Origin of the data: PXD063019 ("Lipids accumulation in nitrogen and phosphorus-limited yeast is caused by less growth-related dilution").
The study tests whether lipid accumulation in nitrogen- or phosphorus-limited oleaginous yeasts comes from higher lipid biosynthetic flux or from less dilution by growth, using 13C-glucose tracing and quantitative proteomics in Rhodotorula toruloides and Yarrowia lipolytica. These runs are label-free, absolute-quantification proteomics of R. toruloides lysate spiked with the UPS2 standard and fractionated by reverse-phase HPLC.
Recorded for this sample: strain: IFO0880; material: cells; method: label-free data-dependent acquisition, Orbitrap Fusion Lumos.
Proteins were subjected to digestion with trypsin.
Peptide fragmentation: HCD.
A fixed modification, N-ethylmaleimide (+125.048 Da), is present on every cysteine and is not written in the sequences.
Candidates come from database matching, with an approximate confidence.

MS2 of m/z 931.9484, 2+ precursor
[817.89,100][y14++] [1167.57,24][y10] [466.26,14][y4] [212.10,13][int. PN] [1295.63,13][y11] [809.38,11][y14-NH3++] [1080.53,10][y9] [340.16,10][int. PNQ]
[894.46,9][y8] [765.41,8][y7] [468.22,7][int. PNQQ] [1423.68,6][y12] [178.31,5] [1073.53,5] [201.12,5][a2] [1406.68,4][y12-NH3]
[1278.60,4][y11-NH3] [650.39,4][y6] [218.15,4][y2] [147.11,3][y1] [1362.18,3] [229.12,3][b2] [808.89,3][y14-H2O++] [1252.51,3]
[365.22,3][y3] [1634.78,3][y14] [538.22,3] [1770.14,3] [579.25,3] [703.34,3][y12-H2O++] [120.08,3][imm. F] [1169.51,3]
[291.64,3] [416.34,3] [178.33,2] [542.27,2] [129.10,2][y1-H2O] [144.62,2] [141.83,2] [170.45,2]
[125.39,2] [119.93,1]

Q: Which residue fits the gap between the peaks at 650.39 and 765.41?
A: The gap comes to 115.02. The residue that fits is aspartate (D), residue mass 115.03.

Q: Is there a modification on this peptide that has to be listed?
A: No.

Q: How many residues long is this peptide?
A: It has 16 residues.

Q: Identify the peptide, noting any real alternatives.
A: {"VEPNQQSWEDAITFAK": "99%"}

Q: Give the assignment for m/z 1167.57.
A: m/z 1167.57 = y10; the last 10 residues (SWEDAITFAK), charge 1+.